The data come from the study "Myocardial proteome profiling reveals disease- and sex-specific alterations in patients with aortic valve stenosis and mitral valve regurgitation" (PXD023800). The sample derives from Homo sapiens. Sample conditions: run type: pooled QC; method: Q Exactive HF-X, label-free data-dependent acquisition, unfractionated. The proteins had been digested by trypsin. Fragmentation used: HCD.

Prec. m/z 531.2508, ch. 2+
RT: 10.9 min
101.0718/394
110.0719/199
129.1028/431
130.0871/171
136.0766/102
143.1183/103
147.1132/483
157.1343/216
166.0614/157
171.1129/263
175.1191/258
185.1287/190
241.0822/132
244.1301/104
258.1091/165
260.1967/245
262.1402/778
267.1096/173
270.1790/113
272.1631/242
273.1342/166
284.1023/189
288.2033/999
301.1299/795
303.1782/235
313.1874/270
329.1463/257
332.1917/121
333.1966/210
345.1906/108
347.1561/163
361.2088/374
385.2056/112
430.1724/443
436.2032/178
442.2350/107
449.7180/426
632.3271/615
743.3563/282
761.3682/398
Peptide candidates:
1. YHEPVSSDK (confident, 99%)
PTMs: none | Chemical formula: C46H68N12O17 | Error: +4.2 ppm | Intensity explained: 51% | Bond coverage: 6 of 8 | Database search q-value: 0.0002 | Protein's organism: Homo sapiens | Termini: one end was not made by the enzyme
Ion assignments:
147.1132,y1
262.1402,y2
436.2032,y4
632.3271,y6
761.3682,y7
449.7180,y8^2
301.1299,b2
430.1724,b3
129.1028,y1-18
130.0871,y1-17
244.1301,y2-18
743.3563,y7-18
273.1342,a2
267.1096,internal HE
110.0719,Imm-H
136.0766,Imm-Y